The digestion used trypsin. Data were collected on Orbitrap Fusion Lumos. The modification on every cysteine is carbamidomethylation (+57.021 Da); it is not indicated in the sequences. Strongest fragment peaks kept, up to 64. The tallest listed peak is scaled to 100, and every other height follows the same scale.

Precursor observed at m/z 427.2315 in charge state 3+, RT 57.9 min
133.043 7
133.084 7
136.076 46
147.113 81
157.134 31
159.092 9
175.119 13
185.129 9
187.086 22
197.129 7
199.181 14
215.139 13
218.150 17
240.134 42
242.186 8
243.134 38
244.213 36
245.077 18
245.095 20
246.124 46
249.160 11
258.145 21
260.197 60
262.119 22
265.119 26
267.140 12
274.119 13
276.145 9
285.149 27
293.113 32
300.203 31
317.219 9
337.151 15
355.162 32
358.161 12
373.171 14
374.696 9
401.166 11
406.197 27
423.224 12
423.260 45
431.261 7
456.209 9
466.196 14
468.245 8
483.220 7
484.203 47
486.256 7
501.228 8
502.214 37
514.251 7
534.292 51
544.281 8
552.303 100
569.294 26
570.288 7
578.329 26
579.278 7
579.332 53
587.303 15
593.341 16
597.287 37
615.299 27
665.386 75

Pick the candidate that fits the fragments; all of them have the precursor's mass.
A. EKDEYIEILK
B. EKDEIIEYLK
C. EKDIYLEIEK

The answer is B. Tally of matched b and y ions: 6 for A, 9 for B and 5 for C.

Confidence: 99%
Labelled peaks: y4 (552.30); y1 (147.11); y5 (665.39); y2 (260.20); y4-H2O (534.29); b4-H2O (484.20); imm Y (136.08); y3 (423.26); b2-H2O (240.13); int(EI) (243.13); b5-H2O (597.29); b4 (502.21); int(EY) (293.11); b3-H2O (355.16); int(IEY) (406.20); b5 (615.30); int(EY-CO) (265.12); b2 (258.15); int(DE) (245.08); a5 (587.30); b3 (373.17); int(EI-CO) (215.14); int(DEI) (358.16); y2-H2O (242.19); int(KDEI) (486.26)